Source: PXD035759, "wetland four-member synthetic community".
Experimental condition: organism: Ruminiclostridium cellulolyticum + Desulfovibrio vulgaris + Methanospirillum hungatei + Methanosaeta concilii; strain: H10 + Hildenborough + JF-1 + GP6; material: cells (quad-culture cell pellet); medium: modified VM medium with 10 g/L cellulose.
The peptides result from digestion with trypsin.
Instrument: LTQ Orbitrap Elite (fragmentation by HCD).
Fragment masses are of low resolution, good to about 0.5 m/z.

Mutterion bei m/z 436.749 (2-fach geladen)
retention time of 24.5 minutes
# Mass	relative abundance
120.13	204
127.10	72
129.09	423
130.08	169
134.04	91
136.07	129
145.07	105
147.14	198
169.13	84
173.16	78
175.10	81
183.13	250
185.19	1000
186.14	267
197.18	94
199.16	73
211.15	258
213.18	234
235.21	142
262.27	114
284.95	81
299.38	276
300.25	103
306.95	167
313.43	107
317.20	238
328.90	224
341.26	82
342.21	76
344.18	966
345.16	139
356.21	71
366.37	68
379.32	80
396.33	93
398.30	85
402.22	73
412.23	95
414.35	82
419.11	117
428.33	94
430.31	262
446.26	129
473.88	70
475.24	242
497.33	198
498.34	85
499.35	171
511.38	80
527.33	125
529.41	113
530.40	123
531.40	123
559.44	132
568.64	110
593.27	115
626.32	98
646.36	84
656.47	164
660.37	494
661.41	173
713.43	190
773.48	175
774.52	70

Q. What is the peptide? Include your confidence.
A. VLGKMPID
Chance of being right: 98%

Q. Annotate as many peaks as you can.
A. 134.04 -> y1; 185.19 -> a2; 213.18 -> b2; 344.18 -> y3; 398.30 -> b4; 475.24 -> y4; 511.38 -> b5-H2O; 529.41 -> b5; 626.32 -> b6; 660.37 -> y6; 661.41 -> y6 13C; 773.48 -> y7; 774.52 -> y7 13C